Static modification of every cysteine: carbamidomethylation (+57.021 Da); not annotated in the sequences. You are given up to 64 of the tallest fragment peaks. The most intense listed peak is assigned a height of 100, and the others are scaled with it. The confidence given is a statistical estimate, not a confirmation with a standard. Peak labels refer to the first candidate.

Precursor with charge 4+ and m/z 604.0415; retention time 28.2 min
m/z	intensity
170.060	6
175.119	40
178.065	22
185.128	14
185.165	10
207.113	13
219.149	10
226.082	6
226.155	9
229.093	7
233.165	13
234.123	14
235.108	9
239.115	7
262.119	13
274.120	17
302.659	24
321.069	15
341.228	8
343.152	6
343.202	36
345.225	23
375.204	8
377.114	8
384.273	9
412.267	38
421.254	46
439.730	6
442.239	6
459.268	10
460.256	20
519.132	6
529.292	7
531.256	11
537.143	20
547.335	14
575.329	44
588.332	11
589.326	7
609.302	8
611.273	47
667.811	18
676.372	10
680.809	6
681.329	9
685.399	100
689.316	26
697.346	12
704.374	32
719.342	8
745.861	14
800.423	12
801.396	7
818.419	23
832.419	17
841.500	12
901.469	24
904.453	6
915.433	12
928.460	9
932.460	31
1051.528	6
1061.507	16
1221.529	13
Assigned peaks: 175.119 = y1; 185.128 = internal LA; 207.113 = internal AY-CO; 226.155 = internal PK; 229.093 = internal NN; 234.123 = internal NF-CO; 235.108 = internal AY; 262.119 = internal NF; 274.120 = internal IC; 321.069 = internal CC; 341.228 = b3; 343.202 = y6²⁺; 345.225 = y3; 375.204 = internal NFI; 377.114 = internal CTD; 384.273 = a4; 412.267 = b4; 442.239 = y4-H2O; 460.256 = y4; 531.256 = y9²⁺; 537.143 = internal CCTD; 547.335 = a5; 575.329 = b5; 611.273 = y10²⁺; 667.811 = y11²⁺; 685.399 = y6; 704.374 = b6; 800.423 = y7; 801.396 = b7-NH3; 818.419 = b7; 901.469 = y8; 915.433 = b8-NH3; 932.460 = b8; 1061.507 = y9; 1221.529 = y10
Best match: RLAAYENNFICCTDPKDVAR - almost certain, 99%
Theoretical neutral mass: 2412.1314 Da
Measured neutral mass: 2412.137 Da

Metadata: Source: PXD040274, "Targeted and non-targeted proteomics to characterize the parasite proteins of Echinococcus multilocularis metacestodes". Derived from Echinococcus multilocularis. Conditions of this sample: material: metacestode vesicle tissue; method: nanoLC C18, Q Exactive, data-dependent label-free. Digestion was done with trypsin. Peptides were fragmented with HCD.